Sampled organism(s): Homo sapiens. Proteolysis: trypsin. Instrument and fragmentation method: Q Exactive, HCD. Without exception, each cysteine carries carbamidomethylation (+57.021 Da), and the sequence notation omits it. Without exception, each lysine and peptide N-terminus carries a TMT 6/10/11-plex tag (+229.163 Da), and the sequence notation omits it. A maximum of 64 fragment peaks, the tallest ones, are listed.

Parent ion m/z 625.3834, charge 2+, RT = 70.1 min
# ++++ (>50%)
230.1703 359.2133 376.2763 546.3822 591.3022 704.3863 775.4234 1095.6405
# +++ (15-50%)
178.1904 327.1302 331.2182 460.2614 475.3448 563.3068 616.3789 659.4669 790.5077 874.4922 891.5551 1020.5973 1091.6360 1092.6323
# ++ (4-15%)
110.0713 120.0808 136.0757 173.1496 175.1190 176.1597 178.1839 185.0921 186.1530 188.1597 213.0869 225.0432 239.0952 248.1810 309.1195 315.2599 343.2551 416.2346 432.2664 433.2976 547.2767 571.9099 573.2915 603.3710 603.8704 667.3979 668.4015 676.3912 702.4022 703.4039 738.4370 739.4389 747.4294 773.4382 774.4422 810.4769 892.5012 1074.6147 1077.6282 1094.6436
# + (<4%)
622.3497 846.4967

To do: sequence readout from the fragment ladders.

The precursor is at m/z 625.3834, its charge is 2+, and its neutral mass is 1248.752 Da.

Here is the y series, read from the C-terminus and starting from water plus a proton (19.018):
y1 376.2763: +357.2585 = K(+229.16)
y2 475.3448: +99.0685 = V
y3 546.3822: +71.0374 = A
y4 659.4669: +113.0847 = L/I
y5 790.5077: +131.0408 = M
y6 891.5551: +101.0474 = T
What is left from the last y ion to MH+: 358.20 = E with the terminal +229.16

b series | from N-terminus | start H+ (1.007):
b1 359.2133: +358.2060 = E with the terminal +229.16
b2 460.2614: +101.0481 = T
b3 591.3022: +131.0408 = M
b4 704.3863: +113.0841 = L/I
b5 775.4234: +71.0371 = A
b6 874.4922: +99.0688 = V
Going from the last b ion to the whole peptide (MH+ minus water): 357.26 = K(+229.16)

Spectrum assigned to ETMLAVK (calc. 1248.752 Da). Telling L from I takes more than these masses.

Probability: 0.99
What each peak is: cleaved tag 230.1703 | a(1) 331.2182 | b(1) 359.2133 | y(1) 376.2763 | a(2) 432.2664 | b(2) 460.2614 | y(2) 475.3448 | y(3) 546.3822 | a(3) 563.3068 | b(3)-H2O 573.2915 | b(3) 591.3022 | precursor-H2O^2 616.3789 | y(4) 659.4669 | a(4) 676.3912 | b(4) 704.3863 | a(5) 747.4294 | b(5) 775.4234 | y(5) 790.5077 | a(6) 846.4967 | b(6) 874.4922 | y(6) 891.5551